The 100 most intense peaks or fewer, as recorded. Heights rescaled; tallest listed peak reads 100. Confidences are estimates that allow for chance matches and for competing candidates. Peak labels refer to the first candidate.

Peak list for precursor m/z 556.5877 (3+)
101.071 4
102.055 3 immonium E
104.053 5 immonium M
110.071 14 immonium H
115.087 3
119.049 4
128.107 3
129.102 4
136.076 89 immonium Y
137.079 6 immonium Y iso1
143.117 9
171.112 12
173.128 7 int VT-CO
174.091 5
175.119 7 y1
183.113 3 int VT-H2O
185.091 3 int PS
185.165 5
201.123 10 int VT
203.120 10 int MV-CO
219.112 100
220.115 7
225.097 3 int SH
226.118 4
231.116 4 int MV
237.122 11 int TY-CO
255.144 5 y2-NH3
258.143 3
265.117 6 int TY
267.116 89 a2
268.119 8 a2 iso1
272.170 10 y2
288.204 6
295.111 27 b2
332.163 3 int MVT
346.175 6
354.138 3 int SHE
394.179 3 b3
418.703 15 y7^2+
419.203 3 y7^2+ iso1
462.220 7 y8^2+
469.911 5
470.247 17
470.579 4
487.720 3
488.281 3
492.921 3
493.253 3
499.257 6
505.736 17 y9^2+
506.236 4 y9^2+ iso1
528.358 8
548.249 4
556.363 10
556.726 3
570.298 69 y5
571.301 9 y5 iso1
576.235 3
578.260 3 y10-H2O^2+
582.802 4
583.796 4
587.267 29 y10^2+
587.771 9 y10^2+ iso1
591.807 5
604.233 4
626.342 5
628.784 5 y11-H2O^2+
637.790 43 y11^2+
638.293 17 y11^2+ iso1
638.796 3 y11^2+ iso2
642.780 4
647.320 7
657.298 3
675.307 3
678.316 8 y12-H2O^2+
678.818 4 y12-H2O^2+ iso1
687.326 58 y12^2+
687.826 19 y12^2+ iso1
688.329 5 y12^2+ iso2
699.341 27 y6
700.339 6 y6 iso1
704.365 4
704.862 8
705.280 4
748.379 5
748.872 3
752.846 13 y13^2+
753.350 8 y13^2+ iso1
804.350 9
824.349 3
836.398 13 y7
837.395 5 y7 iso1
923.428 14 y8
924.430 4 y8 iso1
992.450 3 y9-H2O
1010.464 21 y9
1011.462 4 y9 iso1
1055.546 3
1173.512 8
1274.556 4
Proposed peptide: YMVTYSSHEPSNPR
Probability correct: 0.99
Calculated mass: 1666.7410 Da
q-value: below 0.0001
From protein: Eukaryotic translation initiation factor 3 subunit B (AXG93_2646s1190, A0A176W7B0)
Species: Marchantia polymorpha
Order not shown by the fragments: P10-N12

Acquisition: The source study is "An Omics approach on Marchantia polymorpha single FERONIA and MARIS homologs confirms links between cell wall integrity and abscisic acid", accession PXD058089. This one is from Marchantia polymorpha. The sample: run type: fraction series; material: thallus with rhizoids; pooled conditions: Tak-1, Tak-2, Mpfer-1, Mpmri-1; extract: strong cation exchange fractionation; fraction: SCX fraction 8. Protease: trypsin. The measurements used Q Exactive Plus as the mass spectrometer and HCD for fragmentation.